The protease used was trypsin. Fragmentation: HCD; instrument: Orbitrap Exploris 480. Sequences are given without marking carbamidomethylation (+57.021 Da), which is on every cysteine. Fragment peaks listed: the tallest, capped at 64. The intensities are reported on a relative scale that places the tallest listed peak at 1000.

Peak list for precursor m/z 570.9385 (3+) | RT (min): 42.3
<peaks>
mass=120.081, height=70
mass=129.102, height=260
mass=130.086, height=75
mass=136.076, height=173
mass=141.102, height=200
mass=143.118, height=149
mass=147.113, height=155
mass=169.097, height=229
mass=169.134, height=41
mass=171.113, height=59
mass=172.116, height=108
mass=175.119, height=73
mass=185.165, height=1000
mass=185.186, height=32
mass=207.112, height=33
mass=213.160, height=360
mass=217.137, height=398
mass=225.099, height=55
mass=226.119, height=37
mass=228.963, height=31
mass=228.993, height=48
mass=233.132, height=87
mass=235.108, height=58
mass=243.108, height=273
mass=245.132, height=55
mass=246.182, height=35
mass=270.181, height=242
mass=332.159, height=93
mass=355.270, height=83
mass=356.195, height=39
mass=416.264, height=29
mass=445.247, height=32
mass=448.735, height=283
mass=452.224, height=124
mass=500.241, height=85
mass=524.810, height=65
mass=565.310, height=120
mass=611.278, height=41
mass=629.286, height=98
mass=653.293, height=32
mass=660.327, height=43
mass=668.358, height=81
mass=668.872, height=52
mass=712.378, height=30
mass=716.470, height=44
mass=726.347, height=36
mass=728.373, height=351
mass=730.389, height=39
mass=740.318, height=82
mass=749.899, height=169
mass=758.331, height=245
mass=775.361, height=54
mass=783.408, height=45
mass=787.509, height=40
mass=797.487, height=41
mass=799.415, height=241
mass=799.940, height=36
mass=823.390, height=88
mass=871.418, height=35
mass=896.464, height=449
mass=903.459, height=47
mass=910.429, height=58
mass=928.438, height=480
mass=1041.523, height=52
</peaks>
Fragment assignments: y1 +R 175.119, y4 +LAG 416.264, y6 +ED 660.327, y7 +D 775.361, y8 +K 903.459, y8²⁺ 452.224, y7-NH3 758.331, a2 233.132, imm F 120.081
Peptide matches:
  M[+15.9949]IGDFEVKDEDLAGR (0.90)
PTMs: oxidation on M1 | Molecular formula: C72H115N19O27S | Matched intensity: 9% | Backbone bonds with an ion: 5 of 14 | Observed mass: 1709.794 Da | Order not shown by the fragments: M1-V7, E10-D11, L12-G14